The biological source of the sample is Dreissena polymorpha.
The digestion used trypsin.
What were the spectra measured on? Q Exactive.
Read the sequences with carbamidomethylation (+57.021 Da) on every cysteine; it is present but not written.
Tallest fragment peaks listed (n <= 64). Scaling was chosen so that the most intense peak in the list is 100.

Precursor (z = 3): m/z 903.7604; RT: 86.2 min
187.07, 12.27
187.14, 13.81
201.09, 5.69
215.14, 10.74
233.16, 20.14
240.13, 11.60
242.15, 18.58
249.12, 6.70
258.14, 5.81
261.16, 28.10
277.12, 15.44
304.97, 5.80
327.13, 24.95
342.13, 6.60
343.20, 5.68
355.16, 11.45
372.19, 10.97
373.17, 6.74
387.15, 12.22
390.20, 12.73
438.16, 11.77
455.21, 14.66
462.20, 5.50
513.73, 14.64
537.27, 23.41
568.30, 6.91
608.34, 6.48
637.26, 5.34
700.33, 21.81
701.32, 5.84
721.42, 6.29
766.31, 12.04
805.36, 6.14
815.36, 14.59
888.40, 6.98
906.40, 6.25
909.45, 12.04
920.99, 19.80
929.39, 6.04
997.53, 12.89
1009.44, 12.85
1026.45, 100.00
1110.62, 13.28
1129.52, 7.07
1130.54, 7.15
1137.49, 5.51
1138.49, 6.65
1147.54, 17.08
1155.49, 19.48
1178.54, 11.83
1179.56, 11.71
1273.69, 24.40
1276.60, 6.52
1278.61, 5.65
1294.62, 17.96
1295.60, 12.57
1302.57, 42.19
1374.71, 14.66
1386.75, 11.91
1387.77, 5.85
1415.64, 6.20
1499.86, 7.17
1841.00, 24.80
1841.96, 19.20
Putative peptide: EKDPMGFTLQFIFEPNDYFENK (confident)
Mods: none
Formula: C126H177N27O38S
Error: +4.6 ppm
Explained intensity: 61%
Taxon: Dreissena polymorpha
Measured neutral mass: 2708.259 Da
Residues whose order the peaks leave open: E1-K2, P4-F7, L9-Q10, N21-K22
Peak assignments:
1026.45: y8
1302.57: y10
261.16: y2
327.13: int(PND)
537.27: y4
700.33: y5
1155.49: y9
242.15: int(LQ)
1294.62: b11
1147.54: b10
277.12: int(FE)
513.73: y8^2
815.36: y6
187.14: int(TL-CO)
1009.44: y8-NH3
390.20: y3
240.13: b2-H2O
355.16: b3-H2O
372.19: y3-H2O
215.14: int(TL)
1130.54: b10-H2O M+1
1129.52: b10-H2O
888.40: b8-H2O
373.17: b3
249.12: int(FT)
1138.49: y9-H2O M+1
1276.60: b11-H2O
906.40: b8
1415.64: y11
805.36: b7
929.39: y7
258.14: b2
343.20: int(TLQ)
1137.49: y9-H2O
637.26: int(PNDYF)
Likely co-fragmented peptide: AVVGEEALTPEDLLYLEFLGKFEK [z=3] - y5 608.34, y6 721.42, y9 1110.62, y10 1273.69